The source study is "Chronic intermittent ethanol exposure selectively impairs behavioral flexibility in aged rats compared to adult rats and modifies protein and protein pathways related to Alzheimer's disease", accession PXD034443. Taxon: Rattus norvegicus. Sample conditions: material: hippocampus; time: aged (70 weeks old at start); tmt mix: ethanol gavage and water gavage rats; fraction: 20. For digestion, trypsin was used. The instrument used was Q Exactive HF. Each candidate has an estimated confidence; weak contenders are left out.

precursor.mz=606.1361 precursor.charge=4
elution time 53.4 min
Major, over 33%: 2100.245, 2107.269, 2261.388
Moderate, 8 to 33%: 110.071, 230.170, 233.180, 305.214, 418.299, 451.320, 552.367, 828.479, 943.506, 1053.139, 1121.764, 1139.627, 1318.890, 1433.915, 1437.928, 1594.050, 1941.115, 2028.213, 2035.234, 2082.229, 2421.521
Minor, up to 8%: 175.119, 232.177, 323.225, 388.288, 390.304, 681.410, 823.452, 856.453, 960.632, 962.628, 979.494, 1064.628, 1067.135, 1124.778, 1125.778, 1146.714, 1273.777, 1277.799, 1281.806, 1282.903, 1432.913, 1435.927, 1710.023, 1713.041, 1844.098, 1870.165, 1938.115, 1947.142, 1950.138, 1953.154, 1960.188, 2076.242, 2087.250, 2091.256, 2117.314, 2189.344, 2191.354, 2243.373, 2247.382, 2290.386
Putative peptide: (+304.21)-LK(+304.21)K(+304.21)PVDFETK(+304.21)
Conf.: firm
Modified residues: a TMTpro tag on the N-terminus, a TMTpro tag on K2, a TMTpro tag on K3 and a TMTpro tag on K10 | Elemental formula: C88[13C]28H193N17[15N]8O28 | Theoretical neutral mass: 2420.5149 Da | Mass error: +0.2 ppm | Cleavages seen: 7 of 9 | From protein: Cadherin 11 (Cdh11, F1MAH6) | Location: 331-340 | Measured neutral mass: 2420.515 Da | Residues the ladder does not order: P4-V5
Identified fragments: precursor = 2421.521, y4 = 828.479, y7 = 1139.627, b6 = 1594.050, y2 = 552.367, y1 = 451.320, cleaved tag = 305.214, b1 = 418.299, y5 = 943.506, b3 = 1282.903, b8 = 1870.165, y3 = 681.410, a1 = 390.304